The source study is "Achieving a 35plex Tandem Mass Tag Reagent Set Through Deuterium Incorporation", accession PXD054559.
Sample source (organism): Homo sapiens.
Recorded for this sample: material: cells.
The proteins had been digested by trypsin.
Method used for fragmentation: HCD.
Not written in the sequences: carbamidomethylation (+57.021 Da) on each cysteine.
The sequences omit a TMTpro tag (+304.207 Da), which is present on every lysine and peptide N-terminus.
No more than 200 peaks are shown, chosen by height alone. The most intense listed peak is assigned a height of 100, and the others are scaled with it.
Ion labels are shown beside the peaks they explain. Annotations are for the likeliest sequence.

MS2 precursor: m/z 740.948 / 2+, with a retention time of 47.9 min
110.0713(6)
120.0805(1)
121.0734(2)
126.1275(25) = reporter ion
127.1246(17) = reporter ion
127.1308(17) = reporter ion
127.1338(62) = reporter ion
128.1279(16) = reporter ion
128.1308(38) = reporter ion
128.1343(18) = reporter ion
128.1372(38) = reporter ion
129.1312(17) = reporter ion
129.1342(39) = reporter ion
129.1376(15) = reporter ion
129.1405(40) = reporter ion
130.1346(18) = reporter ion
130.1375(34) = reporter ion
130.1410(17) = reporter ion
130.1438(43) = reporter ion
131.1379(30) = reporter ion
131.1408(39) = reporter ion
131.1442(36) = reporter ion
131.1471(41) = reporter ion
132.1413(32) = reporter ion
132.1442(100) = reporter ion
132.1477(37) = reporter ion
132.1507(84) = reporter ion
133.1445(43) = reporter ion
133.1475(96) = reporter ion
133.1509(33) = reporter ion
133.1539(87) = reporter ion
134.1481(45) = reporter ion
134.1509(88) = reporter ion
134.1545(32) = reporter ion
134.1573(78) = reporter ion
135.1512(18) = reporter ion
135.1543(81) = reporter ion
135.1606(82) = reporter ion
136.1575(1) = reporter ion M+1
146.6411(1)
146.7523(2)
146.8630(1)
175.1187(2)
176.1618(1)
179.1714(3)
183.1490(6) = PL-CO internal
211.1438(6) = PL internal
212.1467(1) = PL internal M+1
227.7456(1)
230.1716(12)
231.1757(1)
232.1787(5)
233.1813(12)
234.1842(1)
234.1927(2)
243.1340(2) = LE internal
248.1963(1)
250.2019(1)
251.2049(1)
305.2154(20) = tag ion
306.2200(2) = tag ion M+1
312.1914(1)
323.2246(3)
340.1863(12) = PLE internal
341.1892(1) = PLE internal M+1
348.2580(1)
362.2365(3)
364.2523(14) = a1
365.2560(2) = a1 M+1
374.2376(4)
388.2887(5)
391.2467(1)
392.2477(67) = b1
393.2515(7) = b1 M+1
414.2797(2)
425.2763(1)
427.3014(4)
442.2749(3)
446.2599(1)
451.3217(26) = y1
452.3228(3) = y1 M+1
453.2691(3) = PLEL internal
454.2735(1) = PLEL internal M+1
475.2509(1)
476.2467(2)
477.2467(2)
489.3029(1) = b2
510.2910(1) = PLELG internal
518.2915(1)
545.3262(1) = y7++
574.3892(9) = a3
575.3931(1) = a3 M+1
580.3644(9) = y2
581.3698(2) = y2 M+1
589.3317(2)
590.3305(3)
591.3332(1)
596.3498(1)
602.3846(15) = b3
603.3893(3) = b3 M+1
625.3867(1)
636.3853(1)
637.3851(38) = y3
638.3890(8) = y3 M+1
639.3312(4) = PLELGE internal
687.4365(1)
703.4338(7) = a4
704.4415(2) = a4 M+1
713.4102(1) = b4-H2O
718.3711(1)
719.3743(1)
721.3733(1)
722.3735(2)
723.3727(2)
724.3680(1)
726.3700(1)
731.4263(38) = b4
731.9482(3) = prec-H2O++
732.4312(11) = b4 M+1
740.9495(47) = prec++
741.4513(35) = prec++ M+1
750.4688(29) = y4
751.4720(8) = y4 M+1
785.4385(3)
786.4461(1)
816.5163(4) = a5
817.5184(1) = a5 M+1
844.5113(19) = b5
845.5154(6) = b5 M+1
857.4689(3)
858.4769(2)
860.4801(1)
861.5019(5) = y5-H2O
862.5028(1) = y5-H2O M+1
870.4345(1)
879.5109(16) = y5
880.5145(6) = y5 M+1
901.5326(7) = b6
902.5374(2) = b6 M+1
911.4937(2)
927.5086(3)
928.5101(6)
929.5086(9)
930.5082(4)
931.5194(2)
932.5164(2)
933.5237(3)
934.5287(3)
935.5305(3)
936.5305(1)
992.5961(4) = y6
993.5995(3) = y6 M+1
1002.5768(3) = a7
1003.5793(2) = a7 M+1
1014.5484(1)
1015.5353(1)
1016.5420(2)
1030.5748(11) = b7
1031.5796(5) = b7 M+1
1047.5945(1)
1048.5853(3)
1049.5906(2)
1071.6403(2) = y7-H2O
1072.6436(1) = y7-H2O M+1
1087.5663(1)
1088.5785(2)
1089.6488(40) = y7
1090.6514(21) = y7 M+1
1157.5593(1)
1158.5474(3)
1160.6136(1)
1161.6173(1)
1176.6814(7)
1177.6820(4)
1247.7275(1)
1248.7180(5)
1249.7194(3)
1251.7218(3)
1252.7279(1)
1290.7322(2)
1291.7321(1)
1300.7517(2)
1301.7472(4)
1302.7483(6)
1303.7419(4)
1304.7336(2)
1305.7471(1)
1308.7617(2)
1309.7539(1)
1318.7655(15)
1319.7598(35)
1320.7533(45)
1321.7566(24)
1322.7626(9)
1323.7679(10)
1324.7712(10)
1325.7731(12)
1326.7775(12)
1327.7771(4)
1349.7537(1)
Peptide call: SPLELGEK (99%)
Mods: only the fixed ones | Chemical formula: C54[13C]14H115N11[15N]4O20 | Calculated monoisotopic mass: 1479.8794 Da | Matched intensity: 84% | Bonds covered: 7 of 7 | Source protein: NGFI-A-binding protein 2 (NAB2, Q15742) | Neutral mass: 1479.881 Da | Residues the ladder does not order: none